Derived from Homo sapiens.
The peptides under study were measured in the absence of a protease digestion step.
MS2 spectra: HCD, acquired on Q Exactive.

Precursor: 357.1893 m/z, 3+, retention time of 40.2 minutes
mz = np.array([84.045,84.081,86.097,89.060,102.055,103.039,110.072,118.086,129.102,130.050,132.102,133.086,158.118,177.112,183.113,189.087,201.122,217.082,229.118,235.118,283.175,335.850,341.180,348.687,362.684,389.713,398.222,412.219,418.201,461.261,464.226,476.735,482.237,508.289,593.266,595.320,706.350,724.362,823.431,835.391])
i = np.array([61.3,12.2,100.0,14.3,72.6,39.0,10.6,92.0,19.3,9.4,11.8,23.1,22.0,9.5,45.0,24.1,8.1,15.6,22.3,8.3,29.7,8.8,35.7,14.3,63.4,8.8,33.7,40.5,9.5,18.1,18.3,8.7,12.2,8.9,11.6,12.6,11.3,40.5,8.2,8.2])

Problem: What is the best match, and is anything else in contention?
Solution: SEKHIEVEV [very high]

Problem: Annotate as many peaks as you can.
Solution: 118.086 y1, 217.082 b2, 482.237 b4, 595.320 b5, 724.362 b6, 362.684 b6++, 823.431 b7, 412.219 b7++, 229.118 y2-H2O, 464.226 b4-H2O, 706.350 b6-H2O, 189.087 a2, 508.289 int EKHI, 84.045 imm(E-H2O), 84.081 imm(K-NH3), 86.097 imm(L/I), 102.055 imm(E), 110.072 imm(H)

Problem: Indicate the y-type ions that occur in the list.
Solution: y1.

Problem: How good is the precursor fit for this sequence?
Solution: The calculated m/z comes out at 357.1890, for an error of +0.9 ppm.

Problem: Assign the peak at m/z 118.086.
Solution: That peak, m/z 118.086, is y1: the last residue (V), charge 1+.